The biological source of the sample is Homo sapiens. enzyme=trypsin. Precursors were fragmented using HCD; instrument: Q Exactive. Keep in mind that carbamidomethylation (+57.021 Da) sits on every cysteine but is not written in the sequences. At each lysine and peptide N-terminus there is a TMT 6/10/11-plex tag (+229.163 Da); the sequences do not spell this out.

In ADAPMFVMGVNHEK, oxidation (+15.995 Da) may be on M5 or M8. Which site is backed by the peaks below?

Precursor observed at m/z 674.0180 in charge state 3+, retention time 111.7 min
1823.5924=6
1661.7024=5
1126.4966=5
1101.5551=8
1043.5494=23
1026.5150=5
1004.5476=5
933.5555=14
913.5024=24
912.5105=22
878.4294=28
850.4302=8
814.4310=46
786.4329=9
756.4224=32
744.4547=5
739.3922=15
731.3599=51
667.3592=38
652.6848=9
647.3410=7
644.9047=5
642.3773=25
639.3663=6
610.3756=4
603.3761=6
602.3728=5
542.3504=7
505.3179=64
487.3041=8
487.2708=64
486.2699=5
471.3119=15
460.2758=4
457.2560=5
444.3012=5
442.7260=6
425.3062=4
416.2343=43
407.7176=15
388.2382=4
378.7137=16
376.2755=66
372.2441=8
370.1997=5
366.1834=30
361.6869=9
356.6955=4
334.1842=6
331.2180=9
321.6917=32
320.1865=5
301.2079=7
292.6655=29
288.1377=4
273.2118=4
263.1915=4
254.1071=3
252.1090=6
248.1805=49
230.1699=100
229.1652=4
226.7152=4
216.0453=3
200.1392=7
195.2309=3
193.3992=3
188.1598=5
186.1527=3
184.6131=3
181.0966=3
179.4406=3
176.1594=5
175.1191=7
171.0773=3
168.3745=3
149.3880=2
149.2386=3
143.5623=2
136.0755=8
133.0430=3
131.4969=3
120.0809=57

Localization to M5 is in line with b5 at 731.3599, b6 at 878.4294 and y7 at 1043.5494; localization to M8 is not. Answer: M5 (ADAPM[+15.9949]FVMGVNHEK).

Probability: 0.98
Fragment assignments:
intact tag: 230.1699
y1: 376.2755
y2: 505.3179
b3: 487.2708
immonium F: 120.0809
b5: 731.3599
b6-CH4SO: 814.4310
b2: 416.2343
b5-CH4SO: 667.3592
y3++: 321.6917
y4: 756.4224
b6: 878.4294
y3: 642.3773
b7-CH4SO: 913.5024
y7: 1043.5494
y6: 912.5105
y4++: 378.7137
y4-NH3: 739.3922
parent-CH4SO+++: 652.6848
y2-H2O: 487.3041
a6: 850.4302
b9-CH4SO: 1101.5551
b1: 301.2079
int NH: 252.1090
y7-NH3: 1026.5150
y4-NH3++: 370.1997
int VMG: 288.1377
a2: 388.2382
a1: 273.2118